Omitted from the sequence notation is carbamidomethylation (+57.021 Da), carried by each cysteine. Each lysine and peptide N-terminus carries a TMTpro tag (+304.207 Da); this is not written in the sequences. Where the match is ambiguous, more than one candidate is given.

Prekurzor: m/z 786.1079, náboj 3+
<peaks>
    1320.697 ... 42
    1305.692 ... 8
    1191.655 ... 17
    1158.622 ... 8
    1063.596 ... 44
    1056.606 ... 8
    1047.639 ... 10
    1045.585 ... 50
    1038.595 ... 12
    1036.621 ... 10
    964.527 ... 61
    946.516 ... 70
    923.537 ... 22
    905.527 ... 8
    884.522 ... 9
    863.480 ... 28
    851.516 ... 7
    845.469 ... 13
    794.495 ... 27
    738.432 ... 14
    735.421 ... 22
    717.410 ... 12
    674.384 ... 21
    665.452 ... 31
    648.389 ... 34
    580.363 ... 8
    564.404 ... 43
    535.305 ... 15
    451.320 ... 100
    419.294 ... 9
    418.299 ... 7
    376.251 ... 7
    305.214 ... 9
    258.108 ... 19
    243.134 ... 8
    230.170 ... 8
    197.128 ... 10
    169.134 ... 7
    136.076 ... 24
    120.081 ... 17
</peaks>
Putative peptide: TELSQTVQELEETLK
Est. probability: 99%
PTMs: only the fixed ones | Chemical formula: C90[13C]14H176N20[15N]4O36 | Theoretical neutral mass: 2355.3030 Da | Intensity explained: 78% | Bonds covered: 13 of 14 | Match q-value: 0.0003 | Protein match: Homer protein homolog 1 (Homer1, Q9Z214) | Taxon: Rattus norvegicus
Peaks accounted for:
* 451.320 = y1
* 946.516 = b6-H2O
* 964.527 = b6
* 1045.585 = b7-H2O
* 1063.596 = b7
* 564.404 = y2
* 1320.697 = b9
* 648.389 = b3
* 665.452 = y3
* 863.480 = b5
* 794.495 = y4
* 735.421 = b4
* 923.537 = y5
* 258.108 = internal QE
* 1191.655 = b8
* 535.305 = b2
* 845.469 = b5-H2O
* 717.410 = b4-H2O
* 1036.621 = y6
* 305.214 = intact tag
* 905.527 = y5-H2O
* 243.134 = internal EL

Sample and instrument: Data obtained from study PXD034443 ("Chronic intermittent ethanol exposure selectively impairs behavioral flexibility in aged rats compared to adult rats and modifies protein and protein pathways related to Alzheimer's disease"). This sample is of Rattus norvegicus origin. Peptides were generated by digestion with trypsin. Instrument: Q Exactive HF.